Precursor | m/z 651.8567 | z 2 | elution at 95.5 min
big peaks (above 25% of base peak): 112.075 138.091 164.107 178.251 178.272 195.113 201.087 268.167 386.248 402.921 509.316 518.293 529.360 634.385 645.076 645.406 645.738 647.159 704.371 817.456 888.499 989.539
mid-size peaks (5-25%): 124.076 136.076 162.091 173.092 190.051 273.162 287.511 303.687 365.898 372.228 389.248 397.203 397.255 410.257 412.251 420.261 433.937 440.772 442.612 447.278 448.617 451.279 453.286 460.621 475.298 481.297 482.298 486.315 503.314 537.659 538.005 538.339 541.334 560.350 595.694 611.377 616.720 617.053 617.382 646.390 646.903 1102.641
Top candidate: EAITAIWETRL 0.99
Modifications: none | Calculated mass: 1301.6980 Da | Backbone bonds with an ion: 7 of 10 | Protein: Uridine diphosphate glucose pyrophosphatase NUDT22 (NUDT22, Q9BRQ3) | Protein positions: 39-49
Assigned peaks:
173.09  a2
201.09  b2
372.23  y3-NH3
389.25  y3
397.20  b4-H2O
518.29  y4
704.37  y5
817.46  y6
888.50  y7
989.54  y8

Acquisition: Sampled organism(s): Homo sapiens. Sample details: clinical group: acute myeloid leukemia; extract: HLA-bound peptides (immunoprecipitation). No protease was added before measurement. MS/MS fragmentation: HCD.